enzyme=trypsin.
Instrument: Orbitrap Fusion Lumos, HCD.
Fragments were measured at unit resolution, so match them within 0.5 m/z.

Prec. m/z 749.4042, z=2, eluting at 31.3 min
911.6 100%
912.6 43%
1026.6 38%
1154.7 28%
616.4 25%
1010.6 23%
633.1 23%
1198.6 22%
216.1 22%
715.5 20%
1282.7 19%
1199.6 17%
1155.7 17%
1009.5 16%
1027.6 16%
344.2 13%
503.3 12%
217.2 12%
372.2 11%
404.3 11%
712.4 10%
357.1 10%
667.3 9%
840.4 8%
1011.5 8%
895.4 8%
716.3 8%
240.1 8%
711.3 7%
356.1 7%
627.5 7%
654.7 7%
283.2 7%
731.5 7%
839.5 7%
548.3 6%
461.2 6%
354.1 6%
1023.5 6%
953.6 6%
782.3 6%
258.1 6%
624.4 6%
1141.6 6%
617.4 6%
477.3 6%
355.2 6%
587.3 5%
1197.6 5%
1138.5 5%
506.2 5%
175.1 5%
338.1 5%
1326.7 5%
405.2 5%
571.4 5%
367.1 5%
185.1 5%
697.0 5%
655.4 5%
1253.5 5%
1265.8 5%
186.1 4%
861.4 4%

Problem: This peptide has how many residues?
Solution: Its length is 14 residues.

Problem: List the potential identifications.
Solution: {"SQQQDPVVIVSAAR": "secure, 99%"}

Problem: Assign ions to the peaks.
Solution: 175.1 y1 | 216.1 b2 | 344.2 b3 | 404.3 y4 | 503.3 y5 | 587.3 b5 | 616.4 y6 | 617.4 y6 13C | 633.1 y12-H2O++ | 667.3 b6-NH3 | 715.5 y7 | 716.3 y7 13C | 911.6 y9 | 912.6 y9 13C | 1026.6 y10 | 1027.6 y10 13C | 1154.7 y11 | 1155.7 y11 13C | 1265.8 y12-NH3 | 1282.7 y12

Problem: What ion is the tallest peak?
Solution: m/z 911.6 is y9: the last 9 residues (PVVIVSAAR), charge 1+.

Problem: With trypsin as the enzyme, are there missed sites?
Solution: Missed cleavages: none.

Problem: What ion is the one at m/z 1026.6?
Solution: Peak m/z 1026.6 -> y10: the last 10 residues (DPVVIVSAAR), charge 1+.

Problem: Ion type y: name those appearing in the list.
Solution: y1, y4, y5, y6, y7, y9, y10, y11 and y12.